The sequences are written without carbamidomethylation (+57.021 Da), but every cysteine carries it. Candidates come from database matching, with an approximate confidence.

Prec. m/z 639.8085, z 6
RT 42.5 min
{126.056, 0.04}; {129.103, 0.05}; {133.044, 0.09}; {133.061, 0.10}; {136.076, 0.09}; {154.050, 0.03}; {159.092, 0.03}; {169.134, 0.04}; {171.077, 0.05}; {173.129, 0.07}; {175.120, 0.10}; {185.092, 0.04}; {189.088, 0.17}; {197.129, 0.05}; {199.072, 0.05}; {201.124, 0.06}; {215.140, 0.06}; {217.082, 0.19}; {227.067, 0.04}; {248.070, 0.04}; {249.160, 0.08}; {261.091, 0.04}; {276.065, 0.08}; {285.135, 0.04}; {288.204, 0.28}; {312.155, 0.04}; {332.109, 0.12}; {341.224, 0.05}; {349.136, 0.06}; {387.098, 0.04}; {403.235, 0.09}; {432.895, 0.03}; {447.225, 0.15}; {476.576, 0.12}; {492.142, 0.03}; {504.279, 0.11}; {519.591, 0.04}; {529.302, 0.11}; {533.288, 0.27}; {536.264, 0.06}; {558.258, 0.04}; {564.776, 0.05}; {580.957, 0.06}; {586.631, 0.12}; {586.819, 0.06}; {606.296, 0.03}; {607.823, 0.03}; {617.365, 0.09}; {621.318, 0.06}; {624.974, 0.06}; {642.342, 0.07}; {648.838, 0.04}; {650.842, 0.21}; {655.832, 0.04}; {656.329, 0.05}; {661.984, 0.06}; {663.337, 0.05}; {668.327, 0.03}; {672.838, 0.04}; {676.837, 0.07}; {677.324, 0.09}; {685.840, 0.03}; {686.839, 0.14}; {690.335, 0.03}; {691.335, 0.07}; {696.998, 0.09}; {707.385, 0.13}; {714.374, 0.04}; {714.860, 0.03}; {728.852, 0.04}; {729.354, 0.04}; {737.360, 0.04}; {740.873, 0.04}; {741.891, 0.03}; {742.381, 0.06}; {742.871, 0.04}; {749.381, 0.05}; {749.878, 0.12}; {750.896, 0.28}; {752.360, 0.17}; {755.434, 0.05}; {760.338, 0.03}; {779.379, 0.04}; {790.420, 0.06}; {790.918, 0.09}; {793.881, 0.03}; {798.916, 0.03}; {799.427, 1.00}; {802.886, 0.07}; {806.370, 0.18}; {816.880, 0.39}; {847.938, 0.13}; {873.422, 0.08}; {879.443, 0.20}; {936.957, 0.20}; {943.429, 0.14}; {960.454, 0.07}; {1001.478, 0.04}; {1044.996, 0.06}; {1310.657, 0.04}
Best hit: LYEREDHKGLMMELSEDCPSIQDRFHLSEIR (confidence 0.99)
Mods: only the fixed ones | Precursor mass error: +2.7 ppm | Bonds covered: 22 of 30 | Protein: Gamma-crystallin C (CRYGC, P07315) | Precursor neutral mass: 3832.807 Da | Residues whose order the peaks leave open: L1-D6, R24-H26, S28-E29
Matched peaks: imm. C(cam) (133.04); imm. Y (136.08); int(LS-CO) (173.13); y1 (175.12); int(PS) (185.09); int(SE-CO) (189.09); int(SE-H2O) (199.07); int(LS) (201.12); int(SE) (217.08); int(DC-CO) (248.07); a2 (249.16); int(ME) (261.09); int(DC) (276.07); int(FH) (285.14); y2 (288.20); int(SED) (332.11); int(SEDC) (492.14); y4 (504.28); y8^2+ (529.30); y13^3+ (533.29); b8^2+ (536.26); b9^2+ (564.78); y14^3+ (586.63); y9^2+ (586.82); y5 (617.37); b10^2+ (621.32); y15^3+ (624.97); y10^2+ (650.84); b11^2+ (686.84); y17^3+ (697.00); y11^2+ (707.39); y12-H2O^2+ (741.89); y12-NH3^2+ (742.38); y12^2+ (750.90); b12^2+ (752.36); y13-H2O^2+ (790.42); y13-NH3^2+ (790.92); y13^2+ (799.43); b6 (806.37); b13^2+ (816.88); b14^2+ (873.42); y14^2+ (879.44); y15^2+ (936.96); b7 (943.43); y16^2+ (1001.48); y17^2+ (1045.00)

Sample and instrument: Sample species: Homo sapiens. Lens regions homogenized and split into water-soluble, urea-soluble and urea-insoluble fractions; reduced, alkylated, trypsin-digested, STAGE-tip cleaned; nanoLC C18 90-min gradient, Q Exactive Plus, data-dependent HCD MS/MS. The sample: material: lens fiber cells; extract: urea-insoluble fraction; lens region: outer nucleus. Enzyme: trypsin. MS/MS fragmentation: HCD.